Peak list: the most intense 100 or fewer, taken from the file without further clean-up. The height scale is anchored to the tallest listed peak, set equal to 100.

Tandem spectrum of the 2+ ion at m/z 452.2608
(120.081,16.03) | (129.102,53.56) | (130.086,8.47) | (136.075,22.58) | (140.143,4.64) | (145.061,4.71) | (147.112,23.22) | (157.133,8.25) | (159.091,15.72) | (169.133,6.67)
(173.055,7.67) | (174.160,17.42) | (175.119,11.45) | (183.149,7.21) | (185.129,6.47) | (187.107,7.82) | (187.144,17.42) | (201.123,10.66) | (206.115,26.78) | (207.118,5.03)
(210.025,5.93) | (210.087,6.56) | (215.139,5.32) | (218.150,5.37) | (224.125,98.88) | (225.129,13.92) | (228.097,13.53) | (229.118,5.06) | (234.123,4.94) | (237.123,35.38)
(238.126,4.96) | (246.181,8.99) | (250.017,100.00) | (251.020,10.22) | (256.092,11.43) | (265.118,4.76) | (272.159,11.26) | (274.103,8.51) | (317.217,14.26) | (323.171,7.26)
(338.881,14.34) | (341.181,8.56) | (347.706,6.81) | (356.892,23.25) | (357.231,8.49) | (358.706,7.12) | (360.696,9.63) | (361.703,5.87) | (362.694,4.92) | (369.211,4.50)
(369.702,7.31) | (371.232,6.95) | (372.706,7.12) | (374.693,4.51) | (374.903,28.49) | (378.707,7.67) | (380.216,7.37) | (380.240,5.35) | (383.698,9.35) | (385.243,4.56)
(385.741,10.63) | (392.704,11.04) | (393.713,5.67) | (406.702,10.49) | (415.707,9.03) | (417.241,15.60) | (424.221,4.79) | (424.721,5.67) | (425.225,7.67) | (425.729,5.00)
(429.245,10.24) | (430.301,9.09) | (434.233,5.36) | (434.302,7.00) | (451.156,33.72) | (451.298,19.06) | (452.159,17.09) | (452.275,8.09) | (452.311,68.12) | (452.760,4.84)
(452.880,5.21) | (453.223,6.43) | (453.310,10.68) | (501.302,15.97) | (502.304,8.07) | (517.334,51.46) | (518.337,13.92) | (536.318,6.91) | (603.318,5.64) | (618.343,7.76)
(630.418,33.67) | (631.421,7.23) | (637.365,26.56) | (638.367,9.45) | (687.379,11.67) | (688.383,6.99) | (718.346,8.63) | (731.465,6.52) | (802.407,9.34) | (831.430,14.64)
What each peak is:
147.11	y1 +K
246.18	y2 +V
317.22	y3 +A
430.30	y4 +I
517.33	y5 +S
630.42	y6 +L
731.47	y7 +T
173.06	b2 +DG
274.10	b3 +T
129.10	y1-H2O
130.09	y1-NH3
357.23	y7-H2O²⁺
385.74	y8-H2O²⁺
256.09	b3-H2O
145.06	a2
518.34	y5 13C
631.42	y6 13C
Sequences that fit:
  DGTLSIAVK [99%]
Modifications: none
Formula: C39H70N10O14
Monoisotopic mass: 902.5073 Da
Precursor error: -0.3 ppm
Share of listed intensity explained: 20%
Bond coverage: 7 of 8
Observed mass: 902.507 Da

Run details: Peptides were produced with trypsin as the protease. Run on Q Exactive HF.